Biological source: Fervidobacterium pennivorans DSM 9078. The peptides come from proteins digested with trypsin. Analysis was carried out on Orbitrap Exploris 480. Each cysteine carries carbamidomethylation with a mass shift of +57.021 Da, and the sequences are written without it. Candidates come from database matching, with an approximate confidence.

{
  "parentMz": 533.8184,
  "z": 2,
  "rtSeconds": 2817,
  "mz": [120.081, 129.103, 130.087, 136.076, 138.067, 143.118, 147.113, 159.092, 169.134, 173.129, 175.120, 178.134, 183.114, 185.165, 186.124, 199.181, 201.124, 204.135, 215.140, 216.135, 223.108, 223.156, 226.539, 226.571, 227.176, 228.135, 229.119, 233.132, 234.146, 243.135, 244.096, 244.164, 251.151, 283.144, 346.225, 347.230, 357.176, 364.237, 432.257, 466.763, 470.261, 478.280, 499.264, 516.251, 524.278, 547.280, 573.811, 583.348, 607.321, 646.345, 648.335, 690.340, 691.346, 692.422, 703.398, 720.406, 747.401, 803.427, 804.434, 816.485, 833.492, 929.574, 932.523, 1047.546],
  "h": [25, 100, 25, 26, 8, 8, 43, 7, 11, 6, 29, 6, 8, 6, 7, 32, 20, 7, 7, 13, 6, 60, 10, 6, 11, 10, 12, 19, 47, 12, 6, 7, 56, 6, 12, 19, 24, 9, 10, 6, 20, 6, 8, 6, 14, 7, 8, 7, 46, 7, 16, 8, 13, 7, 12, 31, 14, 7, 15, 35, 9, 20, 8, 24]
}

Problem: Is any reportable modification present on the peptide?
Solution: The answer is no.

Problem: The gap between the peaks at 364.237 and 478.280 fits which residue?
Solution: The separation is 114.043, consistent with asparagine (N) at residue mass 114.043.

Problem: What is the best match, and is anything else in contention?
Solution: HLINEILSK
Estimated confidence: almost certain, 99%
Other contenders: none found

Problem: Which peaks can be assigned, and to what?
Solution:
y1	147.113
y2	234.146
y3	347.230
y6	703.398
y7	816.485
y8	929.574
b2	251.151
b3	364.237
b4	478.280
b5	607.321
b6	720.406
b7	833.492
y1-H2O	129.103
y1-NH3	130.087
y2-H2O	216.135
b3-H2O	346.225
a2	223.156
int(LS-CO)	173.129
int(LS-H2O)	183.114
int(LI-CO)	199.181
int(LS)	201.124
int(EI-CO)	215.140
int(LI)	227.176
int(IN)	228.135
int(EI)	243.135
int(NE)	244.096
int(INE)	357.176
int(LINE)	470.261

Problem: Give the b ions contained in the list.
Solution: b2, b3, b4, b5, b6 and b7.

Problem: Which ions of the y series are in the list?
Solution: y1, y2, y3, y6, y7 and y8.

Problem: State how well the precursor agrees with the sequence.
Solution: That is an error of +3.7 ppm, since the calculated m/z is 533.8164.